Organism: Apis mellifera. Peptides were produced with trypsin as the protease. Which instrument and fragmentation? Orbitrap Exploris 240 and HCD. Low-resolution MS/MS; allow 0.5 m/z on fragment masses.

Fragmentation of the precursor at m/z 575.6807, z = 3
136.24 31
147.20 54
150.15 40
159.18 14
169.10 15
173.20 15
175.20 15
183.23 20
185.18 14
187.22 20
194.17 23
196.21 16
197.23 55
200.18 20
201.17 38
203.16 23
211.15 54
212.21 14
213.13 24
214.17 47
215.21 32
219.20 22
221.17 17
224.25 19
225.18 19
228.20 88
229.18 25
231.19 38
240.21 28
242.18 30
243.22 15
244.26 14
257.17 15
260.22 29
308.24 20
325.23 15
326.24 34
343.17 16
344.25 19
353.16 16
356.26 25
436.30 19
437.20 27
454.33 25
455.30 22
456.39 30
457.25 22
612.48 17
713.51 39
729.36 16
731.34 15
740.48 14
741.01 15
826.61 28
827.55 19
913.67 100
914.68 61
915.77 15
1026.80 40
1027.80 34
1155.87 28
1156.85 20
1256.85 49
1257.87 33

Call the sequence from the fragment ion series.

With a charge of 3+, the precursor at m/z 575.6807 amounts to 1724.020 Da as a neutral molecule.

y series, read from the C-terminus, beginning at water plus a proton (19.018):
y1 147.20: +128.18 = K/Q
y2 260.22: +113.02 = L/I
y4 456.39: +196.17 = a gap that may be P + V (this step gives no order)
y5 612.48: +156.09 = R
y6 713.51: +101.03 = T
y7 826.61: +113.10 = L/I
y8 913.67: +87.06 = S
y9 1026.80: +113.13 = L/I
y10 1155.87: +129.07 = E
y11 1256.85: +100.98 = T
Taking the last y ion from MH+ leaves 468.18 = a gap that this step does not resolve

b ions, from the N-terminus, starting at a proton (1.007):
b2 228.20: +227.19 = a gap that may be A + R, or K/Q + V, or L/I + N (this step gives no order)
b3 356.26: +128.06 = K/Q

The complement of y 1256.85 lies 112.92 from b 356.26: L/I

Sequence with mass gaps: (227.19 Da)(K/Q)LTELSLTR(196.17 Da)L(K/Q). Mass does not tell L from I, so L stands for either.

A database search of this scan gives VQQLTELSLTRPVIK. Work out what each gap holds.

227.19: VQ, 227.127 by calculation
196.17: PV, 196.121 by calculation
The peptide's calculated mass is 1724.020 Da.

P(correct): 99%
Peak labels:
ion	m/z
y1	147.20
a2	200.18
b2-NH3	211.15
b2	228.20
y2-H2O	242.18
y2	260.22
y9³⁺	343.17
b3	356.26
y4	456.39
y5	612.48
y6	713.51
y13-H2O²⁺	740.48
y7	826.61
y7 M+1	827.55
y8	913.67
y8 M+1	914.68
y9	1026.80
y10	1155.87
y10 M+1	1156.85
y11	1256.85
y11 M+1	1257.87